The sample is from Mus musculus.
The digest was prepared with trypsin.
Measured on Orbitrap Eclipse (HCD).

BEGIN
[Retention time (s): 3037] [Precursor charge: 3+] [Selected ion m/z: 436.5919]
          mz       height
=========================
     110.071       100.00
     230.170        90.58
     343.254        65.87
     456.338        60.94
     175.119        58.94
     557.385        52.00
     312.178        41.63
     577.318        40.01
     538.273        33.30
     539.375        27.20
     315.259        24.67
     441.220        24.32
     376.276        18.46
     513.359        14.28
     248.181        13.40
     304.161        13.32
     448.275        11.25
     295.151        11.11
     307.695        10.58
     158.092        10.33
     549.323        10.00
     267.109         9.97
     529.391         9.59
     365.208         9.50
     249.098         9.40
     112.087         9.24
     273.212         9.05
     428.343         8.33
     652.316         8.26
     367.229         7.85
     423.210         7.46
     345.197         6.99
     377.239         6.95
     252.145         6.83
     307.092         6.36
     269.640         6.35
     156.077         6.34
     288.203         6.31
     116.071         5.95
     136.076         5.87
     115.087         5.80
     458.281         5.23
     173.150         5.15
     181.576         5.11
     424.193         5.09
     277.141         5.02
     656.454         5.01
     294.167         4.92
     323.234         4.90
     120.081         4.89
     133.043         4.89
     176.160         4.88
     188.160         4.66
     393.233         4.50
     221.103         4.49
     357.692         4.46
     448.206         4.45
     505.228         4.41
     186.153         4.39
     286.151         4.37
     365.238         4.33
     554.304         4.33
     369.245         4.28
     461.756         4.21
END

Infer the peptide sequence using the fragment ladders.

In neutral form, the 3+ precursor at m/z 436.5919 has a mass of 1306.754 Da.

y ions: C-terminus first, starting mass water plus a proton (19.018):
y1 175.119: +156.101 = R
y2 312.178: +137.059 = H
y3 441.220: +129.042 = E
y4 538.273: +97.053 = P
y5 652.316: +114.043 = N
Between the last y ion and the whole peptide (MH+): 655.45 = a stretch of undetermined residues

b series read N-terminus first; origin at a proton (1.007):
b1 343.254: +342.247 = L/I with the terminal +229.16
b2 456.338: +113.084 = L/I
b3 557.385: +101.047 = T
b4 656.454: +99.069 = V

Peptide matched to the spectrum: (tmt)-LLTVNPEHR, computed mass 1306.756 Da. The masses do not tell L from I, so that choice is not read from the ladders.

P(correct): 0.99
Peak labels: [(110.071, "imm. H"), (112.087, "imm. R-NH3"), (158.092, "y(1)-NH3"), (175.119, "y(1)"), (230.170, "intact tag"), (249.098, "internal EH-H2O"), (267.109, "internal EH"), (269.640, "y(4)²⁺"), (294.167, "y(2)-H2O"), (295.151, "y(2)-NH3"), (312.178, "y(2)"), (315.259, "a(1)"), (343.254, "b(1)"), (423.210, "y(3)-H2O"), (424.193, "y(3)-NH3"), (428.343, "a(2)"), (441.220, "y(3)"), (456.338, "b(2)"), (529.391, "a(3)"), (538.273, "y(4)"), (539.375, "b(3)-H2O"), (557.385, "b(3)"), (652.316, "y(5)"), (656.454, "b(4)")]